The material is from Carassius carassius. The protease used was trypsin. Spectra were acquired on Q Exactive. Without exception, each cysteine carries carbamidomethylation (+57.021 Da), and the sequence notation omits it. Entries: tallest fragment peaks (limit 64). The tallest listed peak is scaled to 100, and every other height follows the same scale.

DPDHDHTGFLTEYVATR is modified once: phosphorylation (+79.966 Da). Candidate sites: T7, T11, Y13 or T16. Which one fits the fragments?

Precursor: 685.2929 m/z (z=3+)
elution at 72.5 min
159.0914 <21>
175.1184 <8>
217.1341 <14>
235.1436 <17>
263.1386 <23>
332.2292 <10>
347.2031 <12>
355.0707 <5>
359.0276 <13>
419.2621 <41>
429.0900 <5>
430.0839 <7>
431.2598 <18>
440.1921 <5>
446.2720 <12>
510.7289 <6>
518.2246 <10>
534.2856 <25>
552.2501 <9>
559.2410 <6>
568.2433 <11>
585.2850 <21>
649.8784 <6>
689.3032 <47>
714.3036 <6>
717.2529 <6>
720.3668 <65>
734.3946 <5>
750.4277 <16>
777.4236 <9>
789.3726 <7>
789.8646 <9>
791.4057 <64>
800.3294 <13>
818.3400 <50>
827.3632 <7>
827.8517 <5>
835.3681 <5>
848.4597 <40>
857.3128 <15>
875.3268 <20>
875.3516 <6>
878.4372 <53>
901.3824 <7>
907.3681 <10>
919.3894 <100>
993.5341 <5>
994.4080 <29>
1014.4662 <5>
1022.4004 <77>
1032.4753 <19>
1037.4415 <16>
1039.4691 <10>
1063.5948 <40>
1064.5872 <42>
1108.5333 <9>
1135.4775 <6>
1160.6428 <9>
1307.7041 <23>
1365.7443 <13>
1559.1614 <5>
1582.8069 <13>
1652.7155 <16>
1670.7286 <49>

The fragment evidence, y5 at 689.3032 and y6 at 818.3400, agrees with Y13 but not with T11. ion(s): y3 at 347.2031 and y4 at 446.2720 | fits: Y13 | does not fit: T16. y6 at 818.3400, y7 at 919.3894 and b9 at 1022.4004: consistent with Y13, not with T7. Assigned site Y13: DPDHDHTGFLTEY[Phospho]VATR.

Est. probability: 0.99
Labelled peaks: 919.39 [y7], 1022.40 [b9], 818.34 [y6], 689.30 [y5], 875.33 [b8], 1032.48 [y8], 857.31 [b8-H2O], 800.33 [y6-H2O], 446.27 [y4], 347.20 [y3], 568.24 [b10(2+)], 175.12 [y1], 901.38 [y7-H2O], 559.24 [b10-H2O(2+)], 717.25 [b6], 1135.48 [b10], 1014.47 [y8-H2O]